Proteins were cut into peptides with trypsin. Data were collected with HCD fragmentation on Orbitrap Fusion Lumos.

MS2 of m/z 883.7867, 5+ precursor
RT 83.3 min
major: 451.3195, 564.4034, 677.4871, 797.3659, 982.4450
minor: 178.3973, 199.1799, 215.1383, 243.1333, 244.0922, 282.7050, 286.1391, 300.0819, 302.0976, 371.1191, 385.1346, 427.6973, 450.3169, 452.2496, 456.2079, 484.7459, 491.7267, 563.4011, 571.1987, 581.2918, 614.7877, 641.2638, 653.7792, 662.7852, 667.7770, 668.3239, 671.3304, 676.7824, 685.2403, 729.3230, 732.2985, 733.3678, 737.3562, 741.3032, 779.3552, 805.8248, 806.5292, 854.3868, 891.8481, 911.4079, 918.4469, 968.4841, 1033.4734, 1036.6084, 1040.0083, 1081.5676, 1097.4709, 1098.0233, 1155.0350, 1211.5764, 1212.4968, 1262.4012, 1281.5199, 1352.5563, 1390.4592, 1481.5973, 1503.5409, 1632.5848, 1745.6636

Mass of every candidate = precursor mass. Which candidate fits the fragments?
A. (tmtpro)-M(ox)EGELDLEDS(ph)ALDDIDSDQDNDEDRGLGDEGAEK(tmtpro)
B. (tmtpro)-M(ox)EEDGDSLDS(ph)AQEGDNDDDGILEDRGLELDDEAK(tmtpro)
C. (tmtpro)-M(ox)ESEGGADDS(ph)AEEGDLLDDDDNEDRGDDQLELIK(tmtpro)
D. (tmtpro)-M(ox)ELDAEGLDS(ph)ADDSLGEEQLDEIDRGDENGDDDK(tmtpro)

Best fit: C

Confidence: very strong, 99%
Peak identities:
215.1383 → internal LE-CO
243.1333 → internal LE
244.0922 → internal NE
282.7050 → y2^2
286.1391 → internal GDL
302.0976 → internal ADD
451.3195 → y1
452.2496 → b1
564.4034 → y2
581.2918 → b2
668.3239 → b3
677.4871 → y3
733.3678 → b4-CH4SO
779.3552 → b4-H2O
797.3659 → b4
806.5292 → y4
854.3868 → b5
911.4079 → b6
918.4469 → b7-CH4SO
982.4450 → b7
1033.4734 → b8-CH4SO
1040.0083 → y15^2
1097.4709 → b8
1155.0350 → y17^2
1211.5764 → y18^2
1212.4968 → b9
1281.5199 → b10-H3PO4
1352.5563 → b11-H3PO4
1481.5973 → b12-H3PO4